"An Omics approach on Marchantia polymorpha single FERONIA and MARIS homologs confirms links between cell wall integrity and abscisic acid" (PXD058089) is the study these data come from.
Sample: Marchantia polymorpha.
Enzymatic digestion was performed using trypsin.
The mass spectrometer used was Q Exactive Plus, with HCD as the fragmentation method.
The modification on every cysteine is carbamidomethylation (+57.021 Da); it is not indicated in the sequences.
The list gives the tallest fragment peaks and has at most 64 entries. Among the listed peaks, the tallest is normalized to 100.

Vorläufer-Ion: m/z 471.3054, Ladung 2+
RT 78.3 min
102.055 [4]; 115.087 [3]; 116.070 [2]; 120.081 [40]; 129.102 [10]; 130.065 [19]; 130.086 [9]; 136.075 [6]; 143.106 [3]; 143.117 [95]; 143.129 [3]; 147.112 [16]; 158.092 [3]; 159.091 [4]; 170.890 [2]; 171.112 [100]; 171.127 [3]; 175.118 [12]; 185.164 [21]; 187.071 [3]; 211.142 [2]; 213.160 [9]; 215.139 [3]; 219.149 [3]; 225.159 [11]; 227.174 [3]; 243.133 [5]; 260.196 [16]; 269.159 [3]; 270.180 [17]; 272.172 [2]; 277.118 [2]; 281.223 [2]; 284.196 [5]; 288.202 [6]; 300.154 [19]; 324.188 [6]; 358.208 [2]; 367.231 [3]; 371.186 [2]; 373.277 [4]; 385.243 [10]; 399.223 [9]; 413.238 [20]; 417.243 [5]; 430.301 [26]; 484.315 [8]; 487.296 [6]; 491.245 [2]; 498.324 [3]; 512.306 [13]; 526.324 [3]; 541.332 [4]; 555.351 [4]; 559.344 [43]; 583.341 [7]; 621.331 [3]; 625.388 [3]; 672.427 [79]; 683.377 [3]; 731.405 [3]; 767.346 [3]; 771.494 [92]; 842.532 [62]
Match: VAVLEGLIK [very strong]
Mods: none
Monoisotopic mass: 940.5957 Da
Bonds covered: 8 of 8
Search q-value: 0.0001
Residues whose order the peaks leave open: none
Peak annotations: 171.11 (b2), 143.12 (a2), 771.49 (y7), 672.43 (y6), 842.53 (y8), 559.34 (y5), 430.30 (y4), 185.16 (internal VL-28), 413.24 (internal AVLE), 300.15 (internal LEG), 270.18 (b3), 260.20 (y2), 147.11 (y1), 512.31 (b5), 129.10 (y1-18), 130.09 (y1-17), 213.16 (internal VL), 399.22 (internal VLEG), 484.32 (a5), 243.13 (internal LE), 284.20 (internal AVL), 541.33 (y5-18), 102.06 (Imm-E), 373.28 (y3), 187.07 (internal EG), 227.17 (internal LI), 215.14 (internal LE-28)